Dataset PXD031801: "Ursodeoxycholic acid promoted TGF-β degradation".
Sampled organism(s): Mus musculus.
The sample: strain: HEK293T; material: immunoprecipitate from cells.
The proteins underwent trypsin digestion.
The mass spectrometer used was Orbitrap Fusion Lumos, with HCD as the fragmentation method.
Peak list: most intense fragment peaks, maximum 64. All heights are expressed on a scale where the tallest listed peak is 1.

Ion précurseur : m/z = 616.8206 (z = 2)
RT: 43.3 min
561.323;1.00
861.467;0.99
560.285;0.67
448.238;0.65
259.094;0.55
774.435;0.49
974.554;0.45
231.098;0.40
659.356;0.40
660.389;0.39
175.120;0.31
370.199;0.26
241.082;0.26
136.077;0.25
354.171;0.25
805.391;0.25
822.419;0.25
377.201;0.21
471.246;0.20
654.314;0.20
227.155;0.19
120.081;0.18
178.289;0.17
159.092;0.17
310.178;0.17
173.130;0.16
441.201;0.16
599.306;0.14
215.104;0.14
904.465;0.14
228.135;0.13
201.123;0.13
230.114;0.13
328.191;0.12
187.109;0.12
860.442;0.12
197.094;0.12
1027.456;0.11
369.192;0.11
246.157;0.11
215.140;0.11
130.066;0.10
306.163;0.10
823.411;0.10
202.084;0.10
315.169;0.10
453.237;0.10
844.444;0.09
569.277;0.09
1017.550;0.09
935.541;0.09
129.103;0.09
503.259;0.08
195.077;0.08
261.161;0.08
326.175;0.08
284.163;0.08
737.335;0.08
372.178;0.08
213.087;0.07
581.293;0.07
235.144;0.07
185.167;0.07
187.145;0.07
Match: EELSNVLAAMR
Conf.: 0.99
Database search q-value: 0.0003
Neutral mass: 1231.627 Da
Interpreted peaks: 561.32: y5 | 861.47: y8 | 448.24: y4 | 259.09: b2 | 774.44: y7 | 974.55: y9 | 231.10: a2 | 660.39: y6 | 175.12: y1 | 241.08: b2-H2O | 354.17: b3-H2O | 377.20: y3 | 654.31: b6-H2O | 173.13: internal LS-CO | 441.20: b4-H2O | 201.12: internal LS | 306.16: y2 | 202.08: internal SN | 315.17: internal LSN | 844.44: y8-NH3 | 372.18: b3